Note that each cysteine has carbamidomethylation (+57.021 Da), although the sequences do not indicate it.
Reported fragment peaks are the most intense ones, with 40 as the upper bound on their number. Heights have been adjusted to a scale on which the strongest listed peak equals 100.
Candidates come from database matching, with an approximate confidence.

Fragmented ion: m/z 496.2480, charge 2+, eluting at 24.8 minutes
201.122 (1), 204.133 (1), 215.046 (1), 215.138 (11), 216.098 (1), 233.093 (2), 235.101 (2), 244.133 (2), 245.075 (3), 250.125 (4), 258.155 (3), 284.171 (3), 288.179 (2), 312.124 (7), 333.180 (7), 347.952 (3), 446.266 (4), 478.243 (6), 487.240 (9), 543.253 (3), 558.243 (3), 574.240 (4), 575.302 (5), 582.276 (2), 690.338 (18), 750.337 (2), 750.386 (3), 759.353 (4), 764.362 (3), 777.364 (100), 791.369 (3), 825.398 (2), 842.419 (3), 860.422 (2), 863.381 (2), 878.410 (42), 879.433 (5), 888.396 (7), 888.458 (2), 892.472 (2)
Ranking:
- LTSDELGEK	99%
Modified residues: none
Calculated monoisotopic mass: 990.4870 Da
Precursor error: -5.6 ppm
Matched intensity: 70%
Protein: Metaxin-2 (mtx2, A0A060X8Q3)
Order not fixed by the main ion series: G7-K9
Peaks accounted for:
201.122 1 unknown
204.133 1 unknown
215.046 1 unknown
215.138 11 b2
216.098 1 unknown
233.093 2 unknown
235.101 2 unknown
244.133 2 unknown
245.075 3 internal DE
250.125 4 unknown
258.155 3 unknown
284.171 3 unknown
288.179 2 unknown
312.124 7 unknown
333.180 7 y3
347.952 3 unknown
446.266 4 y4
478.243 6 unknown
487.240 9 prec-H2O^2+
543.253 3 unknown
558.243 3 unknown
574.240 4 unknown
575.302 5 y5
582.276 2 unknown
690.338 18 y6
750.337 2 unknown
750.386 3 unknown
759.353 4 y7-H2O
764.362 3 unknown
777.364 100 y7
791.369 3 unknown
825.398 2 unknown
842.419 3 unknown
860.422 2 unknown
863.381 2 unknown
878.410 42 y8
879.433 5 unknown
888.396 7 unknown
888.458 2 unknown
892.472 2 unknown

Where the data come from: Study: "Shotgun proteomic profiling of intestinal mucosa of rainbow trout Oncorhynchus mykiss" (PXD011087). Taxonomy: Oncorhynchus mykiss. The sample: material: posterior intestinal mucosa; treatment: Yersinia ruckeri biotype 2 (A7959-11) bath exposure; time: 3 days post exposure; extract: FASP tryptic digest. Proteins were cut into peptides with trypsin. Instrument for these spectra: TripleTOF 5600.